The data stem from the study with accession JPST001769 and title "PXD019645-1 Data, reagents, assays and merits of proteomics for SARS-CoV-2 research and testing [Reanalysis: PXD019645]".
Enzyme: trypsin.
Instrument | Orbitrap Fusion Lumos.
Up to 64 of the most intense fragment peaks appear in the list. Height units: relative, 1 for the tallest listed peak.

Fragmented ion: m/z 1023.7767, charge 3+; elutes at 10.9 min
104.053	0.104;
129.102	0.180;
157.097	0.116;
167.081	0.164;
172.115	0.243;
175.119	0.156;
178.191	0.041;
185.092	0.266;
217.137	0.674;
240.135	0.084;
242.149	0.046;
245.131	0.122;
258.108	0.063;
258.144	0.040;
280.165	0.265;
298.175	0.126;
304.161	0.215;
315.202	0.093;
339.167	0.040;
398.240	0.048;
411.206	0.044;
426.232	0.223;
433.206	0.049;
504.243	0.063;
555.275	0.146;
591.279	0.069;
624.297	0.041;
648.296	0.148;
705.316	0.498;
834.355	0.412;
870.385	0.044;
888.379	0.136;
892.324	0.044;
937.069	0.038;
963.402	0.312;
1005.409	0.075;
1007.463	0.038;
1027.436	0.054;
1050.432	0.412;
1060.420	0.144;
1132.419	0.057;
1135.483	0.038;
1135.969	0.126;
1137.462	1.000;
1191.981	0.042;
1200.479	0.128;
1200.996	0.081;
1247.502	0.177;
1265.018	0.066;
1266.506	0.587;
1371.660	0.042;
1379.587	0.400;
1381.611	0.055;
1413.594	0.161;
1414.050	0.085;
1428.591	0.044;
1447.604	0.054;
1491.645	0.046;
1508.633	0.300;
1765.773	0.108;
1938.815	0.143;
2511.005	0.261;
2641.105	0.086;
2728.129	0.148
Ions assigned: 104.053 = imm. M | 157.097 = int(PS-CO) | 167.081 = int(PS-H2O) | 175.119 = y1+ | 185.092 = int(PS) | 217.137 = a2+ | 240.135 = int(EK-H2O) | 242.149 = int(LQ) | 245.131 = b2+ | 258.108 = int(QE) | 258.144 = int(EK) | 280.165 = int(LPS-H2O) | 298.175 = int(LPS) | 304.161 = y2+ | 411.206 = b4-H2O+ | 426.232 = int(PSLQ) | 433.206 = y3+ | 504.243 = y4+ | 555.275 = int(PSLQE) | 591.279 = y5+ | 648.296 = y6+ | 705.316 = y7+ | 834.355 = y8+ | 963.402 = y9+ | 1050.432 = y10+ | 1135.969 = y21++ | 1137.462 = y11+ | 1191.981 = y22-NH3++ | 1200.479 = y22++ | 1266.506 = y12+ | 1379.587 = y13+ | 1508.633 = y14+ | 1765.773 = y16+ | 2511.005 = y23-NH3+ | 2641.105 = y24+ | 2728.129 = y25+
ID: MLPSLQESMDGDEKELESSEEGGSAEER
Match probability: 99%
Chemical formula: C122H197N33O55S2 | Mass error: +0.3 ppm | Cleavages seen: 20 of 27 | Observed mass: 3068.308 Da | Order taken from the database: M1-L2, L5-Q6, S8-D12, E13-K14